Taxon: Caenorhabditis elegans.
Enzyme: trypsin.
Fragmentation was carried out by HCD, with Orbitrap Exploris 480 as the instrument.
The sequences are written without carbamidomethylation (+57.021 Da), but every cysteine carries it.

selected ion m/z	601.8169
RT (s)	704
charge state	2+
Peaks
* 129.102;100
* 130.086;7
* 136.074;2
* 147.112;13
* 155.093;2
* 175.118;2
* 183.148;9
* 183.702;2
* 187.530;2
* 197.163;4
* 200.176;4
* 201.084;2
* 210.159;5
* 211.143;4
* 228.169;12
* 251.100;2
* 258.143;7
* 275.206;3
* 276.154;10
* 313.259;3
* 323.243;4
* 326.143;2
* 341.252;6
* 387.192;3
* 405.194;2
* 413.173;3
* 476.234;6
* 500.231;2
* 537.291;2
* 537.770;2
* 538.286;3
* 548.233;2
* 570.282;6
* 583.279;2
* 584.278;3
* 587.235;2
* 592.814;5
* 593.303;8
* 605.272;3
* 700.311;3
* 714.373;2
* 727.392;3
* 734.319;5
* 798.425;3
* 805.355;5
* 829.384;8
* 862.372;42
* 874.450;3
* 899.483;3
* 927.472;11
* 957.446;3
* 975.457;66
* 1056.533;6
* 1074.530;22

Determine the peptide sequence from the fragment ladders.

The neutral mass is 1201.619 Da for the 2+ precursor at m/z 601.8169.

y series from the C-terminal end, starting value H2O + H+ (19.018):
y1 147.112: +128.094 = K
y2 276.154: +129.042 = E
y3 405.194: +129.040 = E
y4 476.234: +71.040 = A
y5 605.272: +129.038 = E
y6 734.319: +129.047 = E
y7 805.355: +71.036 = A
y8 862.372: +57.017 = G
y9 975.457: +113.085 = L/I
y10 1074.530: +99.073 = V
Taking the last y ion from MH+ leaves 128.10 = K

Take a proton (1.007) as the start and read the b series from the N-terminus:
b2 228.169: +227.162 = a mass that would fit K + V
b3 341.252: +113.083 = L/I
b 727.392: +386.140 = an unassigned stretch
b 798.425: +71.033 = A
b 927.472: +129.047 = E
From: last b ion; to: whole peptide (MH+ - H2O); difference: 257.14 = a mass that would fit E + K, or R + T

The matching sequence is KVLGAEEAEEK, which has a calculated mass of 1201.619 Da. The ladders do not distinguish L from I.

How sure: 99%
Peak assignments: y1-H2O+ (129.102), y1-NH3+ (130.086), y1+ (147.112), a2+ (200.176), int. AE (201.084), b2-H2O+ (210.159), b2-NH3+ (211.143), b2+ (228.169), y2-H2O+ (258.143), y2+ (276.154), a3+ (313.259), b3-H2O+ (323.243), b3+ (341.252), y3-H2O+ (387.192), y3+ (405.194), y4+ (476.234), y10++ (537.770), precursor-H2O++ (592.814), precursor-NH3++ (593.303), y5+ (605.272), b7+ (727.392), y6+ (734.319), b8+ (798.425), y7+ (805.355), y8+ (862.372), a9+ (899.483), b9+ (927.472), y9-H2O+ (957.446), y9+ (975.457), y10+ (1074.530)